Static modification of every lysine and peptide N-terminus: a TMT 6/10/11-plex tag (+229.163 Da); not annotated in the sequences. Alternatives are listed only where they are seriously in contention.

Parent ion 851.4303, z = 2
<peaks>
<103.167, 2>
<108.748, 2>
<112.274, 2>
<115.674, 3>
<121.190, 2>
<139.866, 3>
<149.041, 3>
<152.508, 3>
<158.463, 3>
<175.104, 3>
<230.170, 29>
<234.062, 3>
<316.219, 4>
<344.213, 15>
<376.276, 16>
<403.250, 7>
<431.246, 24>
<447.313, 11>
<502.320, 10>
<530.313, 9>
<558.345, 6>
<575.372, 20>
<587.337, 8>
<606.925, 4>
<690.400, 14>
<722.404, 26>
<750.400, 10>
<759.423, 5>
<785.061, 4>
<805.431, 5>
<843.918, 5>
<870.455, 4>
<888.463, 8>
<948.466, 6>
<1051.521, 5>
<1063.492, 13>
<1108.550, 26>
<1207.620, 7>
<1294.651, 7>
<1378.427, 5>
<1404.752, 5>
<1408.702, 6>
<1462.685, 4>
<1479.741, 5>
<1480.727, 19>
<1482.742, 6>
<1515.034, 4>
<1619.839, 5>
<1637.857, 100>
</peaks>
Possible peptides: {"NSVGYM[+15.9949]DDQAK": "firm"}
Mods: oxidation on M6
Calculated mass: 1700.8445 Da
Precursor error: +0.9 ppm
Cleavages seen: 10 of 10
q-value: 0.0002
From protein: Collagen type V alpha 2 chain (COL5A2, A0A8C0N620)
Protein positions: 1407-1417
Taxon: Canis lupus
Observed mass: 1700.846 Da
Labelled peaks:
m/z 230.170: whole tag
m/z 316.219: a1
m/z 344.213: b1
m/z 376.276: y1
m/z 403.250: a2
m/z 431.246: b2
m/z 447.313: y2
m/z 502.320: a3
m/z 530.313: b3
m/z 558.345: y3-NH3
m/z 575.372: y3
m/z 587.337: b4
m/z 690.400: y4
m/z 722.404: a5
m/z 750.400: b5
m/z 805.431: y5
m/z 888.463: y6-CH4SO
m/z 948.466: b7-CH4SO
m/z 1051.521: y7-CH4SO
m/z 1063.492: b8-CH4SO
m/z 1108.550: y8-CH4SO
m/z 1207.620: y9-CH4SO
m/z 1294.651: y10-CH4SO

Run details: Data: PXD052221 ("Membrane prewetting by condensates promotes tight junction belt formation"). The sample was sourced from Canis lupus familiaris. APEX2 biotin-phenol labelling, SP3 digestion with trypsin, TMT10plex labelling, high-pH fractionation into 6 fractions, nanoLC on Orbitrap Fusion Lumos, data-dependent acquisition. The proteins underwent trypsin digestion. Which instrument? Orbitrap Fusion Lumos.